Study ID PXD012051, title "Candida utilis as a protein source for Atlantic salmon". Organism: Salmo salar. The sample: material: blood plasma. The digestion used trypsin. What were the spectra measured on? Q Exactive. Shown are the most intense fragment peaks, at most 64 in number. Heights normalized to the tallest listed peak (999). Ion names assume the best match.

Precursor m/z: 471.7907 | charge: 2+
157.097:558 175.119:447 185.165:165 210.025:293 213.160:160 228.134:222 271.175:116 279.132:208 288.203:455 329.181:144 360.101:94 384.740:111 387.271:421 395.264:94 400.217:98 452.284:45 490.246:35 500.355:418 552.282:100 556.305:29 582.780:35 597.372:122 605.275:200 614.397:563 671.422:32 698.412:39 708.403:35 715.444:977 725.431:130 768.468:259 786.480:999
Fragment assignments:
157.097 b2
175.119 y1
228.134 b3
271.175 y2-NH3
288.203 y2
329.181 internal-EKA
698.412 y6-NH3
715.444 y6
768.468 b8
786.480 y7
Assignment: GVAVEKALR
Probability correct: 0.85
Other possibilities: n/a
Mass error: +1.1 ppm
Explained intensity: 55%
Measured neutral mass: 941.567 Da